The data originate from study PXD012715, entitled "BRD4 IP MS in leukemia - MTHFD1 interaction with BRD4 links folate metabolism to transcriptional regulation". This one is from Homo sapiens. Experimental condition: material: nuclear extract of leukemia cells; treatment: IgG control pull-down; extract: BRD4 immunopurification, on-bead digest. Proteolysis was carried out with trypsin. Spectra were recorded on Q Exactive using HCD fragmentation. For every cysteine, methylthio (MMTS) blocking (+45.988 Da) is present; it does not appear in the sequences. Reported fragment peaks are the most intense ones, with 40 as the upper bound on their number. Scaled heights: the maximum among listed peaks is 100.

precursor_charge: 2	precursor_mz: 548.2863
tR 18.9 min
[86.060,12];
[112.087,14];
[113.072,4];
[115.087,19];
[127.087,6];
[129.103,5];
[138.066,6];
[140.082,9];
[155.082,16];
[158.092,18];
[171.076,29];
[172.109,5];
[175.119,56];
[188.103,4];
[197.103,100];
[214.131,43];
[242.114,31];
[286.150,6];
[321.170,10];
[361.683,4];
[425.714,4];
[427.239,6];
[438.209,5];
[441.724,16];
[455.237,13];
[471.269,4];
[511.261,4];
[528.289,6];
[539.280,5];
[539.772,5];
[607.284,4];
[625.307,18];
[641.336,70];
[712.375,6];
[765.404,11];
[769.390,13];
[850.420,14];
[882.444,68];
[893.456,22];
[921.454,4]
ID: GRP[Oxidation]GAP[Oxidation]GPAGAR (confidence 0.90)
Modifications: oxidation on P3 and oxidation on P6
Elemental formula: C44H74N18O15
Precursor mass error: -0.1 ppm
Intensity explained: 89%
Backbone bonds with an ion: 9 of 11
Residues the ladder does not order: G1-R2, A9-G10
Labelled peaks:
- b2-NH3, 197.10
- y7, 641.34
- y10, 882.44
- y1, 175.12
- b2, 214.13
- int. P[Oxidation]GA, 242.11
- int. P[Oxidation]G, 171.08
- a11, 893.46
- b7, 625.31
- y1-NH3, 158.09
- y10++, 441.72
- int. GP, 155.08
- b10, 850.42
- imm. R-NH3, 112.09
- b5, 455.24
- y9, 769.39
- y7++, 321.17
- int. GP-CO, 127.09
- y3-NH3, 286.15
- y8, 712.38
- a5, 427.24
- y6, 528.29
- b5-NH3, 438.21
- prec-NH3++, 539.77
- prec-H2O++, 539.28
- b11, 921.45
- b10++, 425.71
- y6-NH3, 511.26
- y5, 471.27
- b8++, 361.68